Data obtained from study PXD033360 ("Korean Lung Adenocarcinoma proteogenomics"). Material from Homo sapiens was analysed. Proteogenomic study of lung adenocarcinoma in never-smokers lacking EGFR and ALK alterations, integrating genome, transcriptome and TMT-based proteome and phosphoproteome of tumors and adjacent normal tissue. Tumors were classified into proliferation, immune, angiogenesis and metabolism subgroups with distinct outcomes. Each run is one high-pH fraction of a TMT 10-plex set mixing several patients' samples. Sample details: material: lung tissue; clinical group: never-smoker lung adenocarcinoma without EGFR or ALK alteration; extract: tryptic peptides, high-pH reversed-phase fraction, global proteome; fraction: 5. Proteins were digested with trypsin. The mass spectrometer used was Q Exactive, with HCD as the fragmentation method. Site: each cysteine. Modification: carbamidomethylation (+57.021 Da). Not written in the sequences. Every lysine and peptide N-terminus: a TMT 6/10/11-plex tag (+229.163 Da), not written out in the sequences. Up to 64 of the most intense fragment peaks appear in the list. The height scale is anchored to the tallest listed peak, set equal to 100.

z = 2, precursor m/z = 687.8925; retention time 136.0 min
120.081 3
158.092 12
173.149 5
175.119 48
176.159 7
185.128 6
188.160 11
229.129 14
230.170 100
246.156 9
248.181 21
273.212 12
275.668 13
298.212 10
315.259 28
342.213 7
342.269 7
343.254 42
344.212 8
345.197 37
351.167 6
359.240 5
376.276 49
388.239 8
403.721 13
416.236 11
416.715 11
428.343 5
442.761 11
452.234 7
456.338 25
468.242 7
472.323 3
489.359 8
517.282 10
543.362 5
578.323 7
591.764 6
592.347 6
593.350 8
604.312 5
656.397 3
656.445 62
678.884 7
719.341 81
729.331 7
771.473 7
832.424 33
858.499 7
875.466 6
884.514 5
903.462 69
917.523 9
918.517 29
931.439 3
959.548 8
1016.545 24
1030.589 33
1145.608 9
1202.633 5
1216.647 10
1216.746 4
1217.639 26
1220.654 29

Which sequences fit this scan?
  DATSDLAIIAR (99%)

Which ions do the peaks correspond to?
intact tag 230.170; b5 719.341; b7 903.462; y6 656.445; y1 175.119; b1 345.197; y10 1030.589; b6 832.424; b8 1016.545; y2-NH3 229.129; y1-NH3 158.092; b2 416.236; internal LAI 298.212; b3 517.282; y2 246.156; y9 959.548; a2 388.239; y8 858.499; p-H2O^2 678.884; y7 771.473; y3-NH3 342.213; a7 875.466; internal LA 185.128; b4 604.312; y3 359.240; y5 543.362; y4 472.323

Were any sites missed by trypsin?
Missed sites: 0.

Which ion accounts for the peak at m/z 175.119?
The ion y1 gives the peak at m/z 175.119; it corresponds to the last residue (R), charge 1+.